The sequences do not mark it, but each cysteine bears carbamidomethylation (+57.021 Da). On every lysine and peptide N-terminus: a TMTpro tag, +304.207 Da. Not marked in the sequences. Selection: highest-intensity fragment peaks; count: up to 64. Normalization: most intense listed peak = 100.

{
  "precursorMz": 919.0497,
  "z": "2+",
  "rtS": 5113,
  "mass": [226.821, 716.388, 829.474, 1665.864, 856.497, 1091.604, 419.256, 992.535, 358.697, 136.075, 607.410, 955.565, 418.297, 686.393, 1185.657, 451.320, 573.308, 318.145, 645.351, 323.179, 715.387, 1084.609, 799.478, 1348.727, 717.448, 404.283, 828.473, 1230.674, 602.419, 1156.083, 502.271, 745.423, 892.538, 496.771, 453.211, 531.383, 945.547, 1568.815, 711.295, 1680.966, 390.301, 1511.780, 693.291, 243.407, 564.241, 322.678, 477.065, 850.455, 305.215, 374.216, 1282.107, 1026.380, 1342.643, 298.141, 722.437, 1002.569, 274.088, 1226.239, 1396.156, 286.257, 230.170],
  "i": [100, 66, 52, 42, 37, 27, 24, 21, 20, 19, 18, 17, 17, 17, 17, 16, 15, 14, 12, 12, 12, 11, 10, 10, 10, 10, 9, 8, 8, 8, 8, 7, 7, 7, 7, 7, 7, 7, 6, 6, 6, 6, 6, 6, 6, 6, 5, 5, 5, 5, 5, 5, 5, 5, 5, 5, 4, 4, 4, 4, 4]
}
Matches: {"LLADVEGLDGVK": 0.99}
Modifications: only the fixed ones
Formula: C70[13C]14H143N15[15N]4O25
Theoretical neutral mass: 1836.0854 Da
Mass error: -0.3 ppm
Intensity explained: 16%
Cleavages seen: 9 of 11
From protein: Uncharacterized protein (Bd1668, Q6MMG3)
Protein's organism: Bdellovibrio bacteriovorus
Ion assignments:
607.410	y3
418.297	b1
451.320	y1
645.351	y10-NH3++
717.448	b4
1230.674	b9
602.419	b3
892.538	y6
531.383	b2
945.547	b6
390.301	a1
305.215	tag ion
722.437	y4
1002.569	b7
Looks chimeric with: NPEAIYVPGYYTEVGLIAQQAR, 3+, precursor 919.49. Ions: y3 374.216, y4 502.271, y5 573.308, y6 686.393, b4 716.388, y7 799.478, b5 829.474, y8 856.497, y9 955.565, b6 992.535, y10 1084.609, b7 1091.604, y11 1185.657, y12 1348.727, y13 1511.780, y14 1568.815, y15 1665.864

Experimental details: The origin of the sample is Bdellovibrio bacteriovorus HD100. The sample: strain: HD100 and K-12 MG1655; material: cell pellet; genotype: wild type; medium: Ca/HEPES buffer. Digestion of the proteins employed trypsin. The spectra were recorded on Orbitrap Fusion Lumos.